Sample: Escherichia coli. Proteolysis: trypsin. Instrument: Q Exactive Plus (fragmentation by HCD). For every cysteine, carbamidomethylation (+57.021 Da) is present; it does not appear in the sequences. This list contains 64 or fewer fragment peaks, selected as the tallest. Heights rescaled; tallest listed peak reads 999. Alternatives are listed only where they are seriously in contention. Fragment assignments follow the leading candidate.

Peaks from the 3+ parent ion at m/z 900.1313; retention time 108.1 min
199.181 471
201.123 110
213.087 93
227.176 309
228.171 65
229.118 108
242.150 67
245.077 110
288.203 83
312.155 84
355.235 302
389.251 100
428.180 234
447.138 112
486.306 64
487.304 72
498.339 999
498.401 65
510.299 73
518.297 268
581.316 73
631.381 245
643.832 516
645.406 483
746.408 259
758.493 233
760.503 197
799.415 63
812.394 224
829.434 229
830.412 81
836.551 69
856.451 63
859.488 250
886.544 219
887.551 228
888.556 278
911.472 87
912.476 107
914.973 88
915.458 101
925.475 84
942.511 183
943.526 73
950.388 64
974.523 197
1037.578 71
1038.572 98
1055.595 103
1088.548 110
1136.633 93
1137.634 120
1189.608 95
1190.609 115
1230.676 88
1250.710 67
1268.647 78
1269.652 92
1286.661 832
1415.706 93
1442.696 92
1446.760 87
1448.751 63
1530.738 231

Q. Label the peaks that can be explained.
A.
  1286.661 y11
  643.832 y11++
  199.181 a2
  227.176 b2
  355.235 b3
  518.297 y4
  746.408 y6
  859.488 y7
  631.381 y5
  428.180 int PTND
  1530.738 y13
  829.434 b8
  812.394 b8-NH3
  974.523 y8
  942.511 b9
  1190.609 y10 M+1
  201.123 int LD-CO
  245.077 int DE
  1088.548 y9
  229.118 int LD
  1055.595 b10
  389.251 y3
  1038.572 b10-NH3
  1189.608 y10
  1415.706 y12
  1269.652 y11-NH3
  925.475 b9-NH3
  288.203 y2
  1268.647 y11-H2O
  1037.578 b10-H2O
  242.150 int LQ

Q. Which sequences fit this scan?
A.
#1 LLQVGGNM(ox)LLLDEPTNDLDIETLR - 90%

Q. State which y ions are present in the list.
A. y2, y3, y4, y5, y6, y7, y8, y9, y10, y11, y12 and y13.